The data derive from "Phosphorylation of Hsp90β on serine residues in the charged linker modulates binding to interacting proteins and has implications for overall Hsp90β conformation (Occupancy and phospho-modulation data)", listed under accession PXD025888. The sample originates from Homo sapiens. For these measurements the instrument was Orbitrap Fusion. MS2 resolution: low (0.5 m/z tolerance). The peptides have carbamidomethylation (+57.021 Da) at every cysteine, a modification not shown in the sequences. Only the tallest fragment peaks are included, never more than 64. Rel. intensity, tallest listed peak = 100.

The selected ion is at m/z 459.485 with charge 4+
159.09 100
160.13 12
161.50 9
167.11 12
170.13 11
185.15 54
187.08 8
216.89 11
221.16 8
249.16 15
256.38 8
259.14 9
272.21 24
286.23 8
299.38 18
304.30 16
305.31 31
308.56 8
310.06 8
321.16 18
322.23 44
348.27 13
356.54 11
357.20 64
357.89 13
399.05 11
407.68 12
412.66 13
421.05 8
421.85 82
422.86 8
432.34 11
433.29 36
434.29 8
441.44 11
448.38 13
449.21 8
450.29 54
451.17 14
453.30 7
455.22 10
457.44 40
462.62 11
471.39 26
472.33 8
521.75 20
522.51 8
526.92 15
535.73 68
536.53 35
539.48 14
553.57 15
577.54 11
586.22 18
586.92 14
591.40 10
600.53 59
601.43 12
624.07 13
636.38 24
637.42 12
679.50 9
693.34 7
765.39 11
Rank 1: R[Label:13C(6)15N(4)]R[Label:13C(6)15N(4)]K[Label:13C(6)15N(2)]EDEVEEWQHR[Label:13C(6)15N(4)] [very high, 99%]
Modifications: a heavy SILAC label on R1, a heavy SILAC label on R2, a heavy SILAC label on K3 and a heavy SILAC label on R13; Chemical formula: C51[13C]24H117N13[15N]14O25; Explained intensity: 53%; Bonds covered: 8 of 12; Protein: Ezrin (EZR, P15311); Location: 436-448; Organism: Homo sapiens; Neutral mass: 1833.911 Da; Order not fixed by the main ion series: R1-D5
Peak identities: 159.09 Imm-W; 421.85 b6++; 535.73 b8++; 357.20 b5++; 600.53 b9++; 450.29 y3+; 185.15 y1+; 322.23 y2+; 305.31 a2+; 471.39 b7++; 636.38 y4+; 451.17 y3+ isotope; 167.11 y1-H2O+ or b2++; 637.42 y4+ isotope; 441.44 a3+; 765.39 y5+; 455.22 parent-H2O++++; 693.34 b10++